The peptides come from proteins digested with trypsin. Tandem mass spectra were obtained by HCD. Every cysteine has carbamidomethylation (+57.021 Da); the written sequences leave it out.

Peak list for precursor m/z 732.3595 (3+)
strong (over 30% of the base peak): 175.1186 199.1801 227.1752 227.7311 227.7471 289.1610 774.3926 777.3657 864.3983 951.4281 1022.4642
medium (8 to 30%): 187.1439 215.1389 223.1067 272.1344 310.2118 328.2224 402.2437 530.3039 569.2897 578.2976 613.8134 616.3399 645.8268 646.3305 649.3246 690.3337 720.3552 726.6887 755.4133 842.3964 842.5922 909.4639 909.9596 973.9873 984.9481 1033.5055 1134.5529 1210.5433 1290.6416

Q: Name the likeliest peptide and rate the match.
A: ILTLESNVDSTASSSCQINR (confidence 99%)

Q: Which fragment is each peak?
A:
175.1186,y1
187.1439,internal LT-CO
199.1801,a2
215.1389,internal LT
227.1752,b2
272.1344,y2-NH3
289.1610,y2
310.2118,b3-H2O
328.2224,b3
402.2437,y3
530.3039,y4
690.3337,y5
726.6887,parent-NH3(3+)
777.3657,y6
864.3983,y7
951.4281,y8
984.9481,y18(2+)
1022.4642,y9
1210.5433,y11

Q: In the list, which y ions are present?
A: y1, y2, y3, y4, y5, y6, y7, y8, y9, y11 and y18.

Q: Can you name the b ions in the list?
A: b2 and b3.